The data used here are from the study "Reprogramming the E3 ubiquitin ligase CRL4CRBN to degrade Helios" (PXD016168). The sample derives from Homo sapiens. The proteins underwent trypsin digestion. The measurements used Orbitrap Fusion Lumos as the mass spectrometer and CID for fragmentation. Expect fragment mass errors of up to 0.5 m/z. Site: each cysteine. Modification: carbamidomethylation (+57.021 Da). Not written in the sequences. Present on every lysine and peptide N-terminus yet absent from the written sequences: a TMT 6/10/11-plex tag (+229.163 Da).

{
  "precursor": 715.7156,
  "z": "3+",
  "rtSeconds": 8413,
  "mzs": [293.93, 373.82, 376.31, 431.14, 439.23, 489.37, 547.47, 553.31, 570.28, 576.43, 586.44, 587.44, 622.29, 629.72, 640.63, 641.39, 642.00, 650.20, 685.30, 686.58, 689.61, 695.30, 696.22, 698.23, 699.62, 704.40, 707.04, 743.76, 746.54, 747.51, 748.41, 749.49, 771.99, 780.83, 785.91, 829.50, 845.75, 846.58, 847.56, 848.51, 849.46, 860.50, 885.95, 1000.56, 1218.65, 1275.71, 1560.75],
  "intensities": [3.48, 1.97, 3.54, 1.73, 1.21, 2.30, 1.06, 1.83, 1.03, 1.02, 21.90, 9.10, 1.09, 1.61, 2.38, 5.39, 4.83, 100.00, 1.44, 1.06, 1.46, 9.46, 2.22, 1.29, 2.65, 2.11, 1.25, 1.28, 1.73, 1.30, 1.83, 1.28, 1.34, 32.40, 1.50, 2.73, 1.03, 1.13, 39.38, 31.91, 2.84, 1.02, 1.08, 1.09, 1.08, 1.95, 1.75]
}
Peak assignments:
- 376.31: y1
- 489.37: y2
- 586.44: y3
- 293.93: y3^2+
- 650.20: y9^2+
- 699.62: y10^2+
- 847.56: b5
- 780.83: b11^2+
- 829.50: b5-18
- 587.44: y3 isotope
Best candidate: IEEFVPPDENCPLK [0.99]
Chemical formula: C91[13C]8H155N19[15N]2O29S
Mass error: +0.9 ppm
Cleavages seen: 5 of 13
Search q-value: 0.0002